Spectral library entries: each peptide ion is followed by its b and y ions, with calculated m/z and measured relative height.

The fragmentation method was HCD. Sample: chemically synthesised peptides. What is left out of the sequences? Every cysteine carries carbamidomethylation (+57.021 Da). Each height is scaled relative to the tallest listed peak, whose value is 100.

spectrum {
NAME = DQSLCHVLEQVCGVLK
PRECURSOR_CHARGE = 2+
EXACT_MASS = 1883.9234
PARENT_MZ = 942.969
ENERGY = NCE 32
[147.11 48] <y1>
[244.09 46] <b2>
[260.20 81] <y2>
[331.12 24] <b3>
[416.29 26] <y4>
[576.32 40] <y5>
[605.78 30] <b10^2>
[641.35 38] <y11^2>
[741.30 43] <b6>
[803.44 23] <y7>
[840.37 60] <b7>
[932.49 30] <y8>
[953.45 32] <b8>
[1045.57 100] <y9>
[1082.49 27] <b9>
[1144.64 46] <y10>
[1210.55 42] <b10>
[1281.70 68] <y11>
[1309.62 41] <b11>
[1441.73 38] <y12>
}

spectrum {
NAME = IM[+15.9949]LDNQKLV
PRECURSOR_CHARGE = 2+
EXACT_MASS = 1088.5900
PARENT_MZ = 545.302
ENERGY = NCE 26
[118.09 7] <y1>
[231.17 24] <y2>
[261.13 71] <b2>
[359.27 14] <y3>
[374.21 13] <b3>
[430.22 27] <b7^2>
[486.76 61] <b8^2>
[487.32 3] <y4>
[488.76 17] <y8^2>
[601.37 10] <y5>
[603.28 9] <b5>
[716.39 22] <y6>
[731.34 24] <b6>
[829.48 100] <y7>
[859.43 36] <b7>
[972.52 7] <b8>
[976.51 28] <y8>
}

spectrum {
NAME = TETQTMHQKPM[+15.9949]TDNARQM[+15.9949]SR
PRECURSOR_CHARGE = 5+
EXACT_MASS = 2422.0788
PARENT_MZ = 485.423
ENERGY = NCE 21
[231.10 100] <b2>
[415.18 4] <b7^2>
[439.72 8] <y7^2>
[446.87 5] <y11^3>
[479.21 9] <b8^2>
[532.25 9] <y13^3>
[561.25 7] <b5>
[577.94 28] <y14^3>
[621.62 10] <y15^3>
[655.30 30] <y16^3>
[669.80 5] <y11^2>
}

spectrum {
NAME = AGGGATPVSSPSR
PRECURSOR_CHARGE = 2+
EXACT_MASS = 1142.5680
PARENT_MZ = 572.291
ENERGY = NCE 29
[129.07 1] <b2>
[175.12 2] <y1>
[186.09 2] <b3>
[243.11 7] <b4>
[314.15 8] <b5>
[359.20 5] <y3>
[365.20 8] <y7^2>
[415.19 11] <b6>
[415.72 7] <y8^2>
[446.24 5] <y4>
[451.24 1] <y9^2>
[479.75 1] <y10^2>
[512.25 1] <b7>
[533.27 11] <y5>
[536.77 1] <y12^2>
[611.31 1] <b8>
[632.34 4] <y6>
[729.39 100] <y7>
[785.38 1] <b10>
[830.44 20] <y8>
[901.47 3] <y9>
[958.50 1] <y10>
[1015.52 1] <y11>
}

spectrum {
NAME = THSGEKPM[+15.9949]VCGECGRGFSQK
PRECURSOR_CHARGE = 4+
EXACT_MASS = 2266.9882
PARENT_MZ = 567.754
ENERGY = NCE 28
[147.11 5] <y1>
[239.11 46] <b2>
[326.15 5] <b3>
[470.23 3] <y8^2>
[543.57 5] <y14^3>
[563.26 84] <y10^2>
[566.29 1] <y5>
[586.27 2] <y15^3>
[636.27 1] <b17^3>
[640.30 1] <b6>
[643.27 3] <y11^2>
[648.29 12] <y17^3>
[665.28 6] <b12^2>
[665.28 6] <b18^3>
[677.30 100] <y18^3>
[692.81 2] <y12^2>
[707.97 5] <b19^3>
[814.85 5] <y14^2>
}

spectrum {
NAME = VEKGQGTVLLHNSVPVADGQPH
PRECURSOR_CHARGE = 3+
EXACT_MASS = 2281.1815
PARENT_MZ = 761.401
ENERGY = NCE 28
[156.08 18] <y1>
[229.12 11] <b2>
[253.13 75] <y2>
[357.21 4] <b3>
[410.70 15] <y8^2>
[414.23 3] <b4>
[438.21 19] <y4>
[542.29 5] <b5>
[553.24 7] <y5>
[581.83 9] <b11^2>
[624.27 13] <y6>
[629.30 11] <y12^2>
[638.85 14] <b12^2>
[682.37 23] <b13^2>
[731.90 29] <b14^2>
[742.39 4] <y14^2>
[799.43 3] <b8>
[820.39 100] <y8>
[829.96 4] <b16^2>
[865.48 3] <b17^2>
[870.96 5] <y17^2>
[912.51 5] <b9>
[919.46 7] <y9>
[923.00 5] <b18^2>
[934.98 2] <y18^2>
[951.51 2] <b19^2>
[963.50 20] <y19^2>
[1006.50 14] <y10>
[1015.54 9] <b20^2>
[1025.60 8] <b10>
[1027.54 9] <y20^2>
[1120.54 11] <y11>
[1162.66 2] <b11>
[1257.60 5] <y12>
[1462.80 5] <b14>
}

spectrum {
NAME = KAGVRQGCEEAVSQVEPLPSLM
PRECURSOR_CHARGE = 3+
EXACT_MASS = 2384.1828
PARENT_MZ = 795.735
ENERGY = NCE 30
[150.06 25] <y1>
[263.14 29] <y2>
[447.23 81] <y4>
[593.79 20] <b11^2>
[643.32 28] <b12^2>
[657.36 13] <y6>
[750.86 40] <b14^2>
[786.41 27] <y7>
[800.40 46] <b15^2>
[864.92 100] <b16^2>
[913.45 26] <b17^2>
[969.99 84] <b18^2>
[1062.03 12] <b20^2>
}

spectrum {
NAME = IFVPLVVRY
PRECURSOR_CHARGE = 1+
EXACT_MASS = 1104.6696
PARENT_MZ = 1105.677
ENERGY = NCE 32
[261.16 100] <b2>
[338.18 32] <y2>
[360.23 58] <b3>
[437.25 20] <y3>
[457.28 55] <b4>
[536.32 14] <y4>
[570.36 87] <b5>
[669.43 82] <b6>
[746.46 66] <y6>
[768.50 13] <b7>
[845.52 19] <y7>
[924.60 90] <b8>
}

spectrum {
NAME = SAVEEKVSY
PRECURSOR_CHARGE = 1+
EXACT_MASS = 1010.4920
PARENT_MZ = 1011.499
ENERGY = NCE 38
[159.08 50] <b2>
[258.14 100] <b3>
[269.11 7] <y2>
[387.19 50] <b4>
[496.28 13] <y4>
[516.23 16] <b5>
[743.39 23] <b7>
}

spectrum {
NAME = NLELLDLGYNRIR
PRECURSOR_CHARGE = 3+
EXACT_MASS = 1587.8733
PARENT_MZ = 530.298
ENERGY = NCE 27
[175.12 1] <y1>
[228.13 13] <b2>
[288.20 1] <y2>
[357.18 5] <b3>
[361.21 1] <y5^2>
[389.72 2] <y6^2>
[446.26 15] <y7^2>
[470.26 1] <b4>
[503.78 11] <y8^2>
[560.32 19] <y9^2>
[616.86 41] <y10^2>
[681.38 100] <y11^2>
[737.92 6] <y12^2>
[778.43 1] <y6>
}

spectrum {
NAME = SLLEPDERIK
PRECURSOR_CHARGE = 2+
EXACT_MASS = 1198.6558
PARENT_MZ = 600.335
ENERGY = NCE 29
[147.11 6] <y1>
[201.12 42] <b2>
[260.20 1] <y2>
[314.21 28] <b3>
[379.21 19] <y6^2>
[416.30 1] <y3>
[443.25 10] <b4>
[443.74 3] <y7^2>
[500.28 14] <y8^2>
[545.34 20] <y4>
[556.82 4] <y9^2>
[655.33 3] <b6>
[660.37 3] <y5>
[757.42 100] <y6>
[886.46 29] <y7>
[999.55 24] <y8>
[1053.56 1] <b9>
}